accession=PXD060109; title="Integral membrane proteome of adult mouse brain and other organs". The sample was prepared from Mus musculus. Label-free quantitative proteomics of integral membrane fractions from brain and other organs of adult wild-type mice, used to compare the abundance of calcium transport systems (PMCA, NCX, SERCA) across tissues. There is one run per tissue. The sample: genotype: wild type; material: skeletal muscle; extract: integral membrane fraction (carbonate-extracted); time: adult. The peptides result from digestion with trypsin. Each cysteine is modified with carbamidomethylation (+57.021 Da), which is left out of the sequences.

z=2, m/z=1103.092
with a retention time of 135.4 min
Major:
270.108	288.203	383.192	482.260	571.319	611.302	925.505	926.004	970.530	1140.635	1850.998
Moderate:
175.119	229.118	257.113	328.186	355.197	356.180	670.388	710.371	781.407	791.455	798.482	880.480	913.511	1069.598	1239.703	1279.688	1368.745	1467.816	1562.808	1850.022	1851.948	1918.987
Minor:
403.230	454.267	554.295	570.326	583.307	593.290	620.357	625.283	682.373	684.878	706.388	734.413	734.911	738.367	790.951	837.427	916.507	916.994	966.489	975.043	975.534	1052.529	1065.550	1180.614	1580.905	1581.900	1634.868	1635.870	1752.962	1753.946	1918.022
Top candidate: [+27.9949]-DIVPGDIVEVAVGDKVPADIR
Probability: 40%
Other candidates: [+27.9949]-DIVPGDIVEVAVGDKVPADLR, 40%; something unlisted, 20%
These differ only by I and L, which have the same mass.
Labelled peaks (top candidate): 175.119 (y1) | 229.118 (a2) | 257.113 (b2) | 270.108 (internal PGD) | 288.203 (y2) | 328.186 (a3) | 356.180 (b3) | 383.192 (internal PGDI) | 403.230 (y3) | 482.260 (internal PGDIV) | 554.295 (y5-17) | 571.319 (y5) | 611.302 (internal PGDIVE) | 620.357 (y12^2) | 625.283 (b6) | 670.388 (y6) | 684.878 (y13^2) | 710.371 (a7) | 734.413 (y14^2) | 734.911 (y14^2 13C) | 738.367 (b7) | 790.951 (y15^2) | 791.455 (y15^2 13C) | 798.482 (y7) | 837.427 (b8) | 913.511 (y8) | 916.507 (y18-18^2) | 916.994 (y18-17^2) | 925.505 (y18^2) | 926.004 (y18^2 13C) | 970.530 (y9) | 975.043 (y19^2) | 1065.550 (b10) | 1069.598 (y10) | 1140.635 (y11) | 1239.703 (y12) | 1368.745 (y13) | 1467.816 (y14) | 1580.905 (y15) | 1581.900 (y15 13C) | 1634.868 (b16) | 1635.870 (b16 13C) | 1752.962 (y17)